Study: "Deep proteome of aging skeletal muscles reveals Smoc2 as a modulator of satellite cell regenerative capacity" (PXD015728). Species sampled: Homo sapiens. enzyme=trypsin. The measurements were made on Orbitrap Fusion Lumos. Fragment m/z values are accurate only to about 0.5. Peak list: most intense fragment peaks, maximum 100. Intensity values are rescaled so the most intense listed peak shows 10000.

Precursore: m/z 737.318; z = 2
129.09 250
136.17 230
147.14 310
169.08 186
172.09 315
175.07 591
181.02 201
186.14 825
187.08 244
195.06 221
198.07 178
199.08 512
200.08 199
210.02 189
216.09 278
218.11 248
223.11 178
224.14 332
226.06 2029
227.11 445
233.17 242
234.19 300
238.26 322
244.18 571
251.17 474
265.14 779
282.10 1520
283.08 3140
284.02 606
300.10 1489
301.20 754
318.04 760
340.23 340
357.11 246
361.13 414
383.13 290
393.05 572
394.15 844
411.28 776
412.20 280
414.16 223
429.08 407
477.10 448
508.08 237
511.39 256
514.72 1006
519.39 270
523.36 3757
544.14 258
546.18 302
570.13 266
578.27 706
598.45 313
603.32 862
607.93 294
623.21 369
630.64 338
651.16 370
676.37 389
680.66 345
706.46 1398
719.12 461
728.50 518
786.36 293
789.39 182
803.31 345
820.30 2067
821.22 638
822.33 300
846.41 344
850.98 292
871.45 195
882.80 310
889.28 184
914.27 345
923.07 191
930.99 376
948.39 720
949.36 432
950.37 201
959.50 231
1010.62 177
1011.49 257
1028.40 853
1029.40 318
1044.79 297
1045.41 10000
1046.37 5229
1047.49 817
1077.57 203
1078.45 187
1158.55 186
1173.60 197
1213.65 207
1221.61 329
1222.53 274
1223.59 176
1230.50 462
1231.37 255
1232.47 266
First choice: ENGQPQNCGGQWR (prob. 99%)
Elemental formula: C59H88N22O21S
Theoretical neutral mass: 1472.6215 Da
Share of listed intensity explained: 54%
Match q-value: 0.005
Measured neutral mass: 1472.621 Da
Residues whose order the peaks leave open: E1-N2, G3-Q4, G10-Q11
Fragment ions: y1 (175.07), y2 (361.13), y4 (546.18), y5 (603.32), y6 (706.46), y7 (820.30), y8 (948.39), y9 (1045.41), y9²⁺ (523.36), y11 (1230.50), b2 (244.18), b4 (429.08), y7-NH3 (803.31), y9-NH3 (1028.40), b2-H2O (226.06), b3-H2O (283.08), a2 (216.09), y7+i (821.22), y8+i (949.36), y9-NH3+i (1029.40), y9+i (1046.37), y11+i (1231.37)